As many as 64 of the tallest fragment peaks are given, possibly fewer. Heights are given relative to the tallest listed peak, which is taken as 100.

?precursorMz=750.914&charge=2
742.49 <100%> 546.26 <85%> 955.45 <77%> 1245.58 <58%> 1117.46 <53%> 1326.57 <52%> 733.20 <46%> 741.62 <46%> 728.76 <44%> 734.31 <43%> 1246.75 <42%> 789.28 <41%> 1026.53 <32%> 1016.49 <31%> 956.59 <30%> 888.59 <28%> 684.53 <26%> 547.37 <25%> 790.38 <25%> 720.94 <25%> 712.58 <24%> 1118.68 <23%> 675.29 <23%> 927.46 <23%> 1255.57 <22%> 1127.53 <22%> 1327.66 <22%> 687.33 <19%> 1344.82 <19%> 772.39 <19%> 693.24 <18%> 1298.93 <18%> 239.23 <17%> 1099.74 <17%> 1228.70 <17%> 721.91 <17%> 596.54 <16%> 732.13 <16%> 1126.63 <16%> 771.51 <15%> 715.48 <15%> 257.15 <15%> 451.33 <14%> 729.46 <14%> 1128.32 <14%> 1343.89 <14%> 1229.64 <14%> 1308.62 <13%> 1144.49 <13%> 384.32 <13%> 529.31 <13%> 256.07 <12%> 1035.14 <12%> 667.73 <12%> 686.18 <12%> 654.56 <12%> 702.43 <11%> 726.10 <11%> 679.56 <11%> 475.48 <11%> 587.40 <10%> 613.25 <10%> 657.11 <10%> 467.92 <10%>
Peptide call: VRQTQVNEATKAR [99%]
Matched intensity: 51%
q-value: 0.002
From protein: U4/U6 small nuclear ribonucleoprotein Prp31 (Prpf31, Q8CCF0)
Protein positions: 407-419
Order not fixed by the main ion series: V1-R2
Fragment ions: b2-NH3 = 239.23, b2 = 256.07, b3 = 384.32, y5-NH3 = 529.31, y5 = 546.26, y5 isotope = 547.37, b5 = 613.25, y6 = 675.29, precursor-H2O++ = 741.62, y7-NH3 = 772.39, y7 = 789.28, y7 isotope = 790.38, y8 = 888.59, b8 = 955.45, b8 isotope = 956.59, y9 = 1016.49, b9 = 1026.53, y10 = 1117.46, b10 = 1127.53, y11 = 1245.58, y11 isotope = 1246.75, b11 = 1255.57, b12-H2O = 1308.62, b12 = 1326.57, b12 isotope = 1327.66

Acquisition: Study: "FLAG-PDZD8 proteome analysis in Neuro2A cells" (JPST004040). Sample species: Mus musculus. The sample: strain: Neuro2A; material: cells; extract: anti-FLAG immunoprecipitate, SDS-PAGE gel. The peptides come from proteins digested with trypsin. Fragment spectra were generated by CID and measured on LTQ Orbitrap. Expect fragment mass errors of up to 0.5 m/z.